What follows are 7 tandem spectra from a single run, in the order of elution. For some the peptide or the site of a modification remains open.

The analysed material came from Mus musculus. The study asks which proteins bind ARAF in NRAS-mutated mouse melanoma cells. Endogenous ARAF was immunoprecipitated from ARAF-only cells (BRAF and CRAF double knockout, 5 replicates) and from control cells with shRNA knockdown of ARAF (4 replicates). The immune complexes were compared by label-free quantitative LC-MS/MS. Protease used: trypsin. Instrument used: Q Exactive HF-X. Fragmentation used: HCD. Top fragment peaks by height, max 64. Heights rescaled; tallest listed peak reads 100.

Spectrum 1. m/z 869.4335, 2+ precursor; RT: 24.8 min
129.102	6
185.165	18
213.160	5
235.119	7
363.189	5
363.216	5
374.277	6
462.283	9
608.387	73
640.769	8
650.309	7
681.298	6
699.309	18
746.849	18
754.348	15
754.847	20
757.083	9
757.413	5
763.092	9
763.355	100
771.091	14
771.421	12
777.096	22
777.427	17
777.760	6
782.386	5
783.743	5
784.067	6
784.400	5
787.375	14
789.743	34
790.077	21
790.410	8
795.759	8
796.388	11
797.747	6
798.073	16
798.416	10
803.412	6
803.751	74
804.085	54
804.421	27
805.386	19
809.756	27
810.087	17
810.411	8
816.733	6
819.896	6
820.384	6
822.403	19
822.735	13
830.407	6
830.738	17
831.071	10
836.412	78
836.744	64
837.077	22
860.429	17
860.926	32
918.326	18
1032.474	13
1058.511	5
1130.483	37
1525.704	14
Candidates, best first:
- VIPENGPAAQDPHKVK and a calcium ion in place of two protons (+37.947 Da), position not fixed by the fragments - 40%
- something else - 60%
Peak assignments:
129.102	6	y1-H2O
185.165	18	a2
213.160	5	b2
235.119	7	none
363.189	5	none
363.216	5	int. PHK
374.277	6	y3
462.283	9	int. PHKV
608.387	73	y5
640.769	8	none
650.309	7	y12^2
681.298	6	none
699.309	18	none
746.849	18	b14^2
754.348	15	y14-H2O^2
754.847	20	y14-NH3^2
757.083	9	none
757.413	5	none
763.092	9	none
763.355	100	y14^2
771.091	14	none
771.421	12	none
777.096	22	none
777.427	17	none
777.760	6	none
782.386	5	none
783.743	5	none
784.067	6	none
784.400	5	none
787.375	14	b15-H2O^2
789.743	34	none
790.077	21	none
790.410	8	none
795.759	8	none
796.388	11	b15^2
797.747	6	none
798.073	16	none
798.416	10	none
803.412	6	none
803.751	74	none
804.085	54	none
804.421	27	none
805.386	19	none
809.756	27	none
810.087	17	none
810.411	8	none
816.733	6	none
819.896	6	y15^2
820.384	6	none
822.403	19	none
822.735	13	none
830.407	6	none
830.738	17	none
831.071	10	none
836.412	78	none
836.744	64	none
837.077	22	none
860.429	17	p-H2O^2
860.926	32	p-NH3^2
918.326	18	none
1032.474	13	none
1058.511	5	none
1130.483	37	b11
1525.704	14	y14

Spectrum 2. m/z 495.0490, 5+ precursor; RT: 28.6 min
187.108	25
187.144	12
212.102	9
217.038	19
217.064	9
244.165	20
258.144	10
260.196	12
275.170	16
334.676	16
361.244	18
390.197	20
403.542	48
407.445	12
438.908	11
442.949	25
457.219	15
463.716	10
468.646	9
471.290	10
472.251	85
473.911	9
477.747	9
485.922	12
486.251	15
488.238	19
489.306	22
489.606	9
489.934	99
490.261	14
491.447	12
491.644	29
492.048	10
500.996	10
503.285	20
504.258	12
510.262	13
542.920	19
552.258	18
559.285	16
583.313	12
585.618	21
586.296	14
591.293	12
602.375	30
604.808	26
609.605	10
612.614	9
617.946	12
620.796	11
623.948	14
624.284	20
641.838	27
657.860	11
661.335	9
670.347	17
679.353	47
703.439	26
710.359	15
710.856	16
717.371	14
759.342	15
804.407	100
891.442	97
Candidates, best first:
- LRSDSHSRSLS(ph)PNHNTLQTLK - 65%
- LRSDSHSRS(ph)LSPNHNTLQTLK - 15%
- LRSDSHS(ph)RSLSPNHNTLQTLK - 15%
Too few site-determining ions to place the modification firmly.
Peak assignments for the first candidate:
187.108	25	none
187.144	12	none
212.102	9	none
217.038	19	none
217.064	9	none
244.165	20	none
258.144	10	none
260.196	12	y2
275.170	16	none
334.676	16	none
361.244	18	y3
390.197	20	none
403.542	48	none
407.445	12	none
438.908	11	none
442.949	25	none
457.219	15	none
463.716	10	none
468.646	9	none
471.290	10	y4-H2O
472.251	85	b4
473.911	9	none
477.747	9	none
485.922	12	none
486.251	15	none
488.238	19	none
489.306	22	y4
489.606	9	none
489.934	99	none
490.261	14	none
491.447	12	p-H2O^5
491.644	29	p-NH3^5
492.048	10	none
500.996	10	none
503.285	20	none
504.258	12	none
510.262	13	none
542.920	19	none
552.258	18	b14^3
559.285	16	b5
583.313	12	y10^2
585.618	21	none
586.296	14	none
591.293	12	none
602.375	30	none
604.808	26	b11-H3PO4^2
609.605	10	none
612.614	9	none
617.946	12	none
620.796	11	none
623.948	14	b16^3
624.284	20	b16^3 isotope
641.838	27	none
657.860	11	none
661.335	9	none
670.347	17	none
679.353	47	none
703.439	26	y6
710.359	15	b13-H3PO4^2
710.856	16	b13-H3PO4^2 isotope
717.371	14	none
759.342	15	b13^2
804.407	100	none
891.442	97	none

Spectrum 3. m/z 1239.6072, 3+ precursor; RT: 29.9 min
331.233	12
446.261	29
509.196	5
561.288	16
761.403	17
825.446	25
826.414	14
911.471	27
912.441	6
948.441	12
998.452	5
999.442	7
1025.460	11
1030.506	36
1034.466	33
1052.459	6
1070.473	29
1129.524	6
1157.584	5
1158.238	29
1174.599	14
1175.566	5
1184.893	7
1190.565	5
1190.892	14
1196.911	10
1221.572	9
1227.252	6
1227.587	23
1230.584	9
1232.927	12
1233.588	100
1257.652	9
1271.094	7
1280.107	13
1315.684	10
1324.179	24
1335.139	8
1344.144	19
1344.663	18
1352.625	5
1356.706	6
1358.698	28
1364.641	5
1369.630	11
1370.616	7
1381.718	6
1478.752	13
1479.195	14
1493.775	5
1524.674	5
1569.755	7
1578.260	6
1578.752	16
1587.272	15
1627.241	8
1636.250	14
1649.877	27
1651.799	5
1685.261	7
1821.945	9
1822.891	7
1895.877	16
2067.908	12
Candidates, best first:
- EDGNKPGKEDGNKPGKEDGNGVHVVKPGDTVN(deam)DIAK with an M+1 precursor - 90%
Calculated monoisotopic mass: 3714.8085 Da | Share of listed intensity explained: 48%
Peak assignments:
331.233	12	y3
446.261	29	y4
509.196	5	none
561.288	16	y5
761.403	17	y7
825.446	25	y16^2
826.414	14	b8
911.471	27	none
912.441	6	none
948.441	12	b18^2
998.452	5	none
999.442	7	none
1025.460	11	b20-NH3^2
1030.506	36	y10
1034.466	33	none
1052.459	6	b10-H2O
1070.473	29	b10
1129.524	6	none
1157.584	5	none
1158.238	29	none
1174.599	14	none
1175.566	5	none
1184.893	7	none
1190.565	5	none
1190.892	14	none
1196.911	10	none
1221.572	9	b24-NH3^2
1227.252	6	none
1227.587	23	none
1230.584	9	none
1232.927	12	none
1233.588	100	p-NH3^3
1257.652	9	y12
1271.094	7	b25-NH3^2
1280.107	13	none
1315.684	10	none
1324.179	24	none
1335.139	8	b26-NH3^2
1344.144	19	none
1344.663	18	none
1352.625	5	none
1356.706	6	none
1358.698	28	none
1364.641	5	none
1369.630	11	b13
1370.616	7	none
1381.718	6	none
1478.752	13	none
1479.195	14	none
1493.775	5	y14
1524.674	5	none
1569.755	7	b31-NH3^2
1578.260	6	b31^2
1578.752	16	b31^2 isotope
1587.272	15	none
1627.241	8	none
1636.250	14	none
1649.877	27	y16
1651.799	5	b16
1685.261	7	none
1821.945	9	none
1822.891	7	none
1895.877	16	b18
2067.908	12	none

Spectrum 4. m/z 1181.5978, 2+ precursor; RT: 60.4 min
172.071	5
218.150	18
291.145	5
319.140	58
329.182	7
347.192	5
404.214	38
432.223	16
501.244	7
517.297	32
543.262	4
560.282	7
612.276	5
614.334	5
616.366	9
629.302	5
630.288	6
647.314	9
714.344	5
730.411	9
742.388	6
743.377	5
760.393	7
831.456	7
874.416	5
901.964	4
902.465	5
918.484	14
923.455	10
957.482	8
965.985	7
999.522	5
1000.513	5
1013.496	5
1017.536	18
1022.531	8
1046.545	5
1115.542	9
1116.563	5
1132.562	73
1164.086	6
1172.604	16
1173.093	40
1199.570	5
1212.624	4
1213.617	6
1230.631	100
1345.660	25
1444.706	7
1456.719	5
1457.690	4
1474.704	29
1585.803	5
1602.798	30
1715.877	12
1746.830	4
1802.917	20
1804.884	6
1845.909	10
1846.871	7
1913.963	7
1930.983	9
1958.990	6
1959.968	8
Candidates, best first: no confident match

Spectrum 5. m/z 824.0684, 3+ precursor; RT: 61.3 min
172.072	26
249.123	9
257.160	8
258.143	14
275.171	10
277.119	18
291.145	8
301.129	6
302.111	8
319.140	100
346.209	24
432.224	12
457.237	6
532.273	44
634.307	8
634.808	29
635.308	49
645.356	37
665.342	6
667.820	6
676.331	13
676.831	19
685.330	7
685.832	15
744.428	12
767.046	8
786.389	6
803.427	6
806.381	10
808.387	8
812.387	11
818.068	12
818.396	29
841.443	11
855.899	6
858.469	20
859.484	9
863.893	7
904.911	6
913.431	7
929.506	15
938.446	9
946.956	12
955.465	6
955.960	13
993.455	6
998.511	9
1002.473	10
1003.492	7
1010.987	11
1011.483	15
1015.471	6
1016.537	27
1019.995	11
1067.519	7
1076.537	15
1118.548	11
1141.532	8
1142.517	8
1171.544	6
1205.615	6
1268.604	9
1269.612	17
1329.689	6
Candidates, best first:
- NGFIQSLKDDPSQSANVLGEAQK, carrying an aluminium ion in place of three protons (+23.958 Da) at an undetermined site - 90%
Peak assignments:
172.072	26	b2
249.123	9	none
257.160	8	y2-H2O
258.143	14	y2-NH3
275.171	10	y2
277.119	18	none
291.145	8	a3
301.129	6	b3-H2O
302.111	8	b3-NH3
319.140	100	b3
346.209	24	y3
432.224	12	b4
457.237	6	y4-H2O
532.273	44	y5
634.307	8	none
634.808	29	none
635.308	49	none
645.356	37	y6
665.342	6	none
667.820	6	none
676.331	13	none
676.831	19	none
685.330	7	none
685.832	15	none
744.428	12	y7
767.046	8	y21^3
786.389	6	none
803.427	6	none
806.381	10	none
808.387	8	none
812.387	11	none
818.068	12	p-H2O^3
818.396	29	p-NH3^3
841.443	11	y8-NH3
855.899	6	y16^2
858.469	20	y8
859.484	9	none
863.893	7	b16^2
904.911	6	b17-NH3^2
913.431	7	b17^2
929.506	15	y9
938.446	9	none
946.956	12	y18-H2O^2
955.465	6	none
955.960	13	y18^2
993.455	6	none
998.511	9	none
1002.473	10	none
1003.492	7	none
1010.987	11	y19-H2O^2
1011.483	15	y19-NH3^2
1015.471	6	none
1016.537	27	y10
1019.995	11	y19^2
1067.519	7	y20-H2O^2
1076.537	15	y20^2
1118.548	11	none
1141.532	8	none
1142.517	8	b10
1171.544	6	none
1205.615	6	none
1268.604	9	none
1269.612	17	none
1329.689	6	none

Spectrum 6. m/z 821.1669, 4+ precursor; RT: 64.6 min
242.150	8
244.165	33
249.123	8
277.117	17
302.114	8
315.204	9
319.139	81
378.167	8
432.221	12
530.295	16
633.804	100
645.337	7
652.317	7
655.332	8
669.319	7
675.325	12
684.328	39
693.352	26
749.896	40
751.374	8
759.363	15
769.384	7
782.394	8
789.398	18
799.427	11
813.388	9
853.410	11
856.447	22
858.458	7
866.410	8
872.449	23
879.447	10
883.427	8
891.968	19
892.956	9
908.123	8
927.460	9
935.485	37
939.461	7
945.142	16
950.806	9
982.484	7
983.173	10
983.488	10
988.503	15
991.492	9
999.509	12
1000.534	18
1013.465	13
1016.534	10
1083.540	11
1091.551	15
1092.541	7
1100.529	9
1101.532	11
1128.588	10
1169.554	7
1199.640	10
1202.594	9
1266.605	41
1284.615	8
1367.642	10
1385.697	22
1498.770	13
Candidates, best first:
- NGFIQSLKD(-h2o)DPSQSANVLGEAQKLNDSQAPK - 35%
- NGFIQSLKDD(-h2o)PSQSANVLGEAQKLNDSQAPK - 35%
- NGFIQS(-h2o)LKDDPSQSANVLGEAQKLNDSQAPK - 15%
- something else - 15%
Too few site-determining ions to place the modification firmly.
Peak assignments for the first candidate:
242.150	8	int. IQ
244.165	33	y2
249.123	8	none
277.117	17	none
302.114	8	b3-NH3
315.204	9	y3
319.139	81	b3
378.167	8	none
432.221	12	b4
530.295	16	y5
633.804	100	b12-H2O^2
645.337	7	none
652.317	7	none
655.332	8	none
669.319	7	none
675.325	12	none
684.328	39	none
693.352	26	y13^2
749.896	40	y14^2
751.374	8	none
759.363	15	y7
769.384	7	none
782.394	8	none
789.398	18	none
799.427	11	y15^2
813.388	9	none
853.410	11	none
856.447	22	y16^2
858.458	7	none
866.410	8	none
872.449	23	y8
879.447	10	none
883.427	8	b17-H2O^2
891.968	19	y17^2
892.956	9	none
908.123	8	y26^3
927.460	9	none
935.485	37	y18^2
939.461	7	none
945.142	16	none
950.806	9	y27^3
982.484	7	none
983.173	10	none
983.488	10	none
988.503	15	y28^3
991.492	9	none
999.509	12	y19^2
1000.534	18	y9
1013.465	13	none
1016.534	10	none
1083.540	11	none
1091.551	15	y21^2
1092.541	7	none
1100.529	9	b10
1101.532	11	b10 isotope
1128.588	10	y10
1169.554	7	none
1199.640	10	y11
1202.594	9	none
1266.605	41	b12-H2O
1284.615	8	b12
1367.642	10	none
1385.697	22	y13
1498.770	13	y14

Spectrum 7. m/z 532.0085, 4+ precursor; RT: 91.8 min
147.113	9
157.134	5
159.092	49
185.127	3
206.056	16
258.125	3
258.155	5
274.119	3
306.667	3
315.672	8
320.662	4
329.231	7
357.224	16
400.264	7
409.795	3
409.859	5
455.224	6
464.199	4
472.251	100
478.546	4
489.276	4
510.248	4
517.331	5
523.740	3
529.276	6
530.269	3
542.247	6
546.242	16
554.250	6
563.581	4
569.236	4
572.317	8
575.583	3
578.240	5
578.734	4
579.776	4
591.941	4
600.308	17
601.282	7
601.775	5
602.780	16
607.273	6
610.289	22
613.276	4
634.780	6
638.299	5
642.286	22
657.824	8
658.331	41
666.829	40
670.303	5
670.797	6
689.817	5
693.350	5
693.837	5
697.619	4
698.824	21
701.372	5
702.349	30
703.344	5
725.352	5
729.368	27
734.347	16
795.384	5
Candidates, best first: no confident match